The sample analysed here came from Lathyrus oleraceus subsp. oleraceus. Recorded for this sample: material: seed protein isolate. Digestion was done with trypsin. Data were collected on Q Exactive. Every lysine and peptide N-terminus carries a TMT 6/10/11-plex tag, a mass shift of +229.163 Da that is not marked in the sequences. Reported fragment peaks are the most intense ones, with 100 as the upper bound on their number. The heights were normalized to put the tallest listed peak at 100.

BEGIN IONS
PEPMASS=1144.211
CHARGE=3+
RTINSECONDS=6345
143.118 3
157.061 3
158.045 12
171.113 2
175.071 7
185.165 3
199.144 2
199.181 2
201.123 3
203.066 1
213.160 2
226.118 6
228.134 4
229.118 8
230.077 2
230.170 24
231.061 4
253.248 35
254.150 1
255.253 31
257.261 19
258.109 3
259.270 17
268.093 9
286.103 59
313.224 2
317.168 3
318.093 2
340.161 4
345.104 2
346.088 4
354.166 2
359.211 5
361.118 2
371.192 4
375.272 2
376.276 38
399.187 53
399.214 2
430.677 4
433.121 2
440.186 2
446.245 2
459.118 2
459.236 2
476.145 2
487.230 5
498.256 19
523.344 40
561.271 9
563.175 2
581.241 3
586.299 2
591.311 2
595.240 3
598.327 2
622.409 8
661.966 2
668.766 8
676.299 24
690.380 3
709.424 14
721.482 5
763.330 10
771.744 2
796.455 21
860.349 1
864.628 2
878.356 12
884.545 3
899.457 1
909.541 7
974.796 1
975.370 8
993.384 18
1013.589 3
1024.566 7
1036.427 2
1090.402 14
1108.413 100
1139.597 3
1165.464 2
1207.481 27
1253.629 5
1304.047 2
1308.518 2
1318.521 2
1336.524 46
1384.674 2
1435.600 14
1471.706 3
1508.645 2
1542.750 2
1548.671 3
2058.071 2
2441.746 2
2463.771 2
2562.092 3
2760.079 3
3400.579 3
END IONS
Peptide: ESDDSDDDVEVILGGIASMNDDISWFK [99%]
Modified residues: only the fixed ones
Molecular formula: C142[13C]8H230N32[15N]2O55S
Monoisotopic mass: 3429.6176 Da
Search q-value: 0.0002
Taxon: Pisum sativum
Neutral mass: 3429.611 Da
Order not shown by the fragments: L13-I16
Assigned peaks:
- 143.12: int(LG-CO)
- 171.11: int(LG)
- 175.07: int(SD-CO)
- 185.17: int(VI-CO)
- 201.12: int(IS)
- 203.07: int(SD)
- 213.16: int(VI)
- 228.13: int(LGG)
- 229.12: int(VE)
- 230.08: int(ND)
- 230.17: tag ion
- 231.06: int(DD)
- 318.09: int(SDD)
- 345.10: int(NDD)
- 346.09: int(DDD)
- 359.21: b_1
- 361.12: int(MND)
- 376.28: y_1
- 433.12: int(DDSD)
- 446.25: b_2
- 476.15: int(MNDD)
- 523.34: y_2
- 561.27: b_3
- 676.30: b_4
- 709.42: y_3
- 763.33: b_5
- 796.46: y_4
- 860.35: b_6-H2O
- 878.36: b_6
- 909.54: y_5
- 975.37: b_7-H2O
- 993.38: b_7
- 1024.57: y_6
- 1090.40: b_8-H2O
- 1108.41: b_8
- 1139.60: y_7
- 1207.48: b_9
- 1253.63: y_8
- 1318.52: b_10-H2O
- 1336.52: b_10
- 1384.67: y_9
- 1435.60: b_11
- 1471.71: y_10
- 1542.75: y_11
- 1548.67: b_12